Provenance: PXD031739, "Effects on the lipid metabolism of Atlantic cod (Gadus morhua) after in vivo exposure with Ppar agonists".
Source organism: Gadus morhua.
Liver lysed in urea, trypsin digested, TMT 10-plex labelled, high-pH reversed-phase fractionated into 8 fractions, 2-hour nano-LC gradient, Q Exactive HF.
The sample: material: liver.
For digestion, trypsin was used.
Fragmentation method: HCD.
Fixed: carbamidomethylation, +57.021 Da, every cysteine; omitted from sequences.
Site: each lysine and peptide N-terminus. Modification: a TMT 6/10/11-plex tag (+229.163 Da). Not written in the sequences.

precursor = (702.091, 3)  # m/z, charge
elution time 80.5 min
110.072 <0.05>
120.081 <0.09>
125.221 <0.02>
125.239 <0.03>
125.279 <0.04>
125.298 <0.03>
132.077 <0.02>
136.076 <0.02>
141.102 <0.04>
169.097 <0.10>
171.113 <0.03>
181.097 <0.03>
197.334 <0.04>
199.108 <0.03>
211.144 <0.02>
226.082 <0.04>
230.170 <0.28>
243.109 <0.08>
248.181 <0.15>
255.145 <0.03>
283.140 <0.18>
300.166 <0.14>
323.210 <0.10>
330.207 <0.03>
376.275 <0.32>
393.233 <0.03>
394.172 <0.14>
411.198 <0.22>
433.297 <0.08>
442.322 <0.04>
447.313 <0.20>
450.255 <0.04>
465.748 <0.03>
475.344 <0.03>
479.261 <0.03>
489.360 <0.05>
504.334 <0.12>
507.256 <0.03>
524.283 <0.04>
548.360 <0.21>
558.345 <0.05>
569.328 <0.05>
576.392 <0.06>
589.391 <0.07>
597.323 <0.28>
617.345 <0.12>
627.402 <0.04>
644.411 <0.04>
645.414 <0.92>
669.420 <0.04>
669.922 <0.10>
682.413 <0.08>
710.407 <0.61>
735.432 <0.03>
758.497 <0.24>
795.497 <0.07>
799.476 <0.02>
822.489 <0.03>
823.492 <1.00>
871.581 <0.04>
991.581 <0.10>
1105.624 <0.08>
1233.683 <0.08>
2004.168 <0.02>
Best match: YGFILPANQILPTAK (very high)
Intensity explained: 76%
Bonds covered: 13 of 14
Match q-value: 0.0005
Protein: Carboxypeptidase A1 (cpa5, A0A8C5C168)
Measured neutral mass: 2103.251 Da
Order taken from the database: P6-A7
Interpreted peaks: 120.08 imm. F | 136.08 imm. Y | 141.10 internal PA-CO | 169.10 internal PA | 171.11 internal PT-CO | 181.10 internal PT-H2O | 199.11 internal PT | 211.14 internal LP | 230.17 whole tag | 243.11 internal NQ | 283.14 internal PAN | 323.21 y4^2 | 376.28 y1 | 393.23 b1 | 411.20 internal PANQ | 447.31 y2 | 450.26 b2 | 524.28 internal PANQI | 548.36 y3 | 569.33 a3 | 597.32 b3 | 627.40 y4-H2O | 645.41 y4 | 682.41 a4 | 710.41 b4 | 758.50 y5 | 795.50 a5 | 823.49 b5 | 871.58 y6 | 991.58 b7 | 1105.62 b8 | 1233.68 b9